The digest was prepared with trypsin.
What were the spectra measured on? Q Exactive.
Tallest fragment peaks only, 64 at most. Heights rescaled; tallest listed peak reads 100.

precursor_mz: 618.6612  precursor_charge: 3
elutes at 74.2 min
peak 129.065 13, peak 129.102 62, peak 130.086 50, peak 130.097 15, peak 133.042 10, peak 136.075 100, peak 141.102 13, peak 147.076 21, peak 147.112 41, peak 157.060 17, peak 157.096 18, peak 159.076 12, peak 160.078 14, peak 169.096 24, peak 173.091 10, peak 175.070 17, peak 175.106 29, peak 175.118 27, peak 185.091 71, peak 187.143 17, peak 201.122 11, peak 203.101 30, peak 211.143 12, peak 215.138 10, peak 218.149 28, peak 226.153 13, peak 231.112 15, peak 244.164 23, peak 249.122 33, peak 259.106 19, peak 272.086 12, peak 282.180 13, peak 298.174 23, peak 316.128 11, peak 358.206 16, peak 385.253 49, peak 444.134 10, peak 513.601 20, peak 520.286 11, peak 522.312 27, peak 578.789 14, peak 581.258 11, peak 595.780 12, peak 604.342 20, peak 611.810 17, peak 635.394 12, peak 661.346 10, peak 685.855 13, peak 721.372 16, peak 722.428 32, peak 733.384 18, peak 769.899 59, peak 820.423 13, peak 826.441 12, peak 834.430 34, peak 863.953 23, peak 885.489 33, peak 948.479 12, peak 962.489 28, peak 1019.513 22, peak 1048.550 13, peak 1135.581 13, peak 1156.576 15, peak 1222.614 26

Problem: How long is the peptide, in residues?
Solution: 17 residues.

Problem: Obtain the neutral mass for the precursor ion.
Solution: 1852.962 Da; that is (m/z − 1.00728) times 3.

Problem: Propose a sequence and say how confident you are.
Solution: TTLPALTHAQMEQTIAK (90%)

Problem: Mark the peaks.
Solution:
185.091,b2-H2O
129.102,y1-H2O
769.899,y14 2+
130.086,y1-NH3
147.112,y1
203.101,b2
175.106,a2
218.149,y2
298.174,b3-H2O
1019.513,y9
513.601,y14 3+
721.372,y13 2+
1156.576,y10
578.789,y10 2+
282.180,internal-LPA
685.855,y12 2+
820.423,y7
948.479,y8
826.441,y15 2+
520.286,internal-PALTH
201.122,y2-NH3